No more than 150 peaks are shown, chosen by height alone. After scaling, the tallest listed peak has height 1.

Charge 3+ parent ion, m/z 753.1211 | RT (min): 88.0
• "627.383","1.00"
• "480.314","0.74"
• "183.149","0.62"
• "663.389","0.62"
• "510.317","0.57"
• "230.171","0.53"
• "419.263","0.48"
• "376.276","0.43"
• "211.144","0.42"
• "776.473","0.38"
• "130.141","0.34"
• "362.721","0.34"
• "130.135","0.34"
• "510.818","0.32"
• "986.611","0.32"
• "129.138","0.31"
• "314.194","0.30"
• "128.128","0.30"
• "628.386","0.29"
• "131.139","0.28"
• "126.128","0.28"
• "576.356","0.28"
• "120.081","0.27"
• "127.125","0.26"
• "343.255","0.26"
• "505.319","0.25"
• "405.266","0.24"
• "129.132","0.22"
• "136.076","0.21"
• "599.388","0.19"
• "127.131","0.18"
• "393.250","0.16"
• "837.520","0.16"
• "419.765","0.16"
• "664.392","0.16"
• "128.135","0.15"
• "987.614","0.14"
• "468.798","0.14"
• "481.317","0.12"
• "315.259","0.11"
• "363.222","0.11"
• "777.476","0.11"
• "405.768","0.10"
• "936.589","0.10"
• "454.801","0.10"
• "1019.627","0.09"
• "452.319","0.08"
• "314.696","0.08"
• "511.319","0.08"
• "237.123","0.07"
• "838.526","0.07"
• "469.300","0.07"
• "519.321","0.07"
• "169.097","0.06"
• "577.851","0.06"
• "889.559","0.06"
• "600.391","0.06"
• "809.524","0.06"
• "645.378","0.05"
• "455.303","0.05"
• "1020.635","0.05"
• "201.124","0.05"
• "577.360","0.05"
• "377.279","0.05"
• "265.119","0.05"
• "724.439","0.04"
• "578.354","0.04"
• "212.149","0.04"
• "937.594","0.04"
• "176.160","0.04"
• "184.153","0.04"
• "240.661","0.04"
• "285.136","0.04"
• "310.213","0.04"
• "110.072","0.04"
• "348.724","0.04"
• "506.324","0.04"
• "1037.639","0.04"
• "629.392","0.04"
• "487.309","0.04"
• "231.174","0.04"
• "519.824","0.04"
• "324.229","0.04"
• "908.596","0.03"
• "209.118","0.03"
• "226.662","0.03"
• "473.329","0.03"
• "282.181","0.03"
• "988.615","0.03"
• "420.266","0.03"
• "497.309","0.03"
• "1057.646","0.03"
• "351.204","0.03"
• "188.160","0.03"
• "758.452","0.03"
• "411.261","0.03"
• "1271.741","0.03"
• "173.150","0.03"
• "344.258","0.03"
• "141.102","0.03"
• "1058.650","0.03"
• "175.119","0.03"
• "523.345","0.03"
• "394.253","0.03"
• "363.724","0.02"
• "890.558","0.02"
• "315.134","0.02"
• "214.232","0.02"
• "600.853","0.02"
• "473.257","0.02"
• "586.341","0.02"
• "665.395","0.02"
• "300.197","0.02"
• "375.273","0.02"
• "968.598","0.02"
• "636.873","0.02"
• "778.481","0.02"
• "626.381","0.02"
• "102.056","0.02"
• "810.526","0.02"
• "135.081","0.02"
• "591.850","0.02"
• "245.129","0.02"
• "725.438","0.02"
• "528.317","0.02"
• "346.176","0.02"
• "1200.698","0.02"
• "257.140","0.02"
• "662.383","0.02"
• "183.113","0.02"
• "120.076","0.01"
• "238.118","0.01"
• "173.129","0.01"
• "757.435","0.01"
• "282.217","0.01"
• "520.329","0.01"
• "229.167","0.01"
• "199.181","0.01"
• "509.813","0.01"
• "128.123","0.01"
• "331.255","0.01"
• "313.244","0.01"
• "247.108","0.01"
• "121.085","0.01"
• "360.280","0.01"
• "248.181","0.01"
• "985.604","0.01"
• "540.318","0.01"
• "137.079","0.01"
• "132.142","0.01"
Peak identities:
376.28,y1
505.32,y2
576.36,y3
663.39,y4
776.47,y5
889.56,y6
986.61,y7
1057.65,y8
343.26,b1
480.31,b2
240.66,b2²⁺
627.38,b3
314.19,b3²⁺
724.44,b4
362.72,b4²⁺
837.52,b5
419.26,b5²⁺
936.59,b6
468.80,b6²⁺
1037.64,b7
519.32,b7²⁺
1200.70,b8
600.85,b8²⁺
1271.74,b9
487.31,y2-H2O
645.38,y4-H2O
968.60,y7-H2O
1019.63,b7-H2O
510.32,b7-H2O²⁺
591.85,b8-H2O²⁺
315.26,a1
452.32,a2
599.39,a3
809.52,a5
908.60,a6
141.10,AP-CO internal
169.10,AP internal
173.13,VT-CO internal
183.11,VT-H2O internal
183.15,PL-CO internal
201.12,VT internal
211.14,PL internal
237.12,TY-CO internal
245.13,FP internal
247.11,TY-H2O internal
257.14,HF-CO internal
265.12,TY internal
282.18,API internal
285.14,HF internal
310.21,PLV internal
324.23,PII internal
411.26,PLVT internal
102.06,imm E
110.07,imm H
120.08,imm F
136.08,imm Y
230.17,cleaved tag
126.13,reporter
127.13,reporter
127.13,reporter
128.12,reporter
128.13,reporter
128.14,reporter
129.13,reporter
129.14,reporter
130.14,reporter
130.14,reporter
131.14,reporter
121.09,imm F iso1
132.14,reporter iso1
137.08,imm Y iso1
184.15,PL-CO internal iso1
212.15,PL internal iso1
231.17,cleaved tag iso1
314.70,b3²⁺ iso1
344.26,b1 iso1
363.22,b4²⁺ iso1
363.72,b4²⁺ iso2
377.28,y1 iso1
419.77,b5²⁺ iso1
420.27,b5²⁺ iso2
469.30,b6²⁺ iso1
481.32,b2 iso1
506.32,y2 iso1
510.82,b7-H2O²⁺ iso1
511.32,b7-H2O²⁺ iso2
519.82,b7²⁺ iso1
520.33,b7²⁺ iso2
577.36,y3 iso1
600.39,a3 iso1
628.39,b3 iso1
629.39,b3 iso2
664.39,y4 iso1
665.40,y4 iso2
725.44,b4 iso1
777.48,y5 iso1
778.48,y5 iso2
810.53,a5 iso1
838.53,b5 iso1
890.56,y6 iso1
937.59,b6 iso1
987.61,y7 iso1
988.62,y7 iso2
1020.64,b7-H2O iso1
1058.65,y8 iso1
First choice: (tmt)-IHFPLVTYAPIISAEK(tmt) - 0.99
PTMs: a TMT 6/10/11-plex tag on the N-terminus and a TMT 6/10/11-plex tag on K16
Chemical formula: C103[13C]8H175N21[15N]2O26
Calculated monoisotopic mass: 2256.3288 Da
Explained intensity: 91%
Cleavages seen: 15 of 15
From protein: Tubulin alpha-8 chain (Tuba8, Q9JJZ2)
Location: 265-280
Organism: Mus musculus

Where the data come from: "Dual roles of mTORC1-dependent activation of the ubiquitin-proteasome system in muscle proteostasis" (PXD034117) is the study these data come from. This one is from Mus musculus. Experimental condition: material: skeletal muscle. Protein digestion was performed with trypsin. Data were collected on Q Exactive HF.